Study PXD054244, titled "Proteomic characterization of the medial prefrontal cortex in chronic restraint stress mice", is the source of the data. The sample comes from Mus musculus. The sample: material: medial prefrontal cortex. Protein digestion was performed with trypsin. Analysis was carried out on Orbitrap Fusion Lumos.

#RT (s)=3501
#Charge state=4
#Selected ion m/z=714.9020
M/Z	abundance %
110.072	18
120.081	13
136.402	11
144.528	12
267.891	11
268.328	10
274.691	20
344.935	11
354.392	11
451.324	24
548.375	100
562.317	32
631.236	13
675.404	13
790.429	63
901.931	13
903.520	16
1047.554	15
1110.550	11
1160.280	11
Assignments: y1 (451.324), y2 (548.375), y2^2 (274.691), b3 (562.317), b4 (675.404), b5 (790.429), b6 (903.520), b8 (1047.554), imm F (120.081)
Assignment: [+304.2071]-EGALDLSGLSAVDTSQLFSIPK[+304.2071]
Confidence in the match: very likely
Mods: a TMTpro tag on the N-terminus and a TMTpro tag on K22; Molecular formula: C115[13C]14H212N26[15N]4O41; Calculated mass: 2855.5777 Da; Matched intensity: 69%; Cleavages seen: 7 of 21; From protein: Phosphoenolpyruvate carboxykinase [GTP], mitochondrial (Pck2, Q8BH04); Protein positions: 579-600; Protein's organism: Mus musculus; Neutral mass: 2855.579 Da; Order taken from the database: E1-A3, S7-G8, L9-I20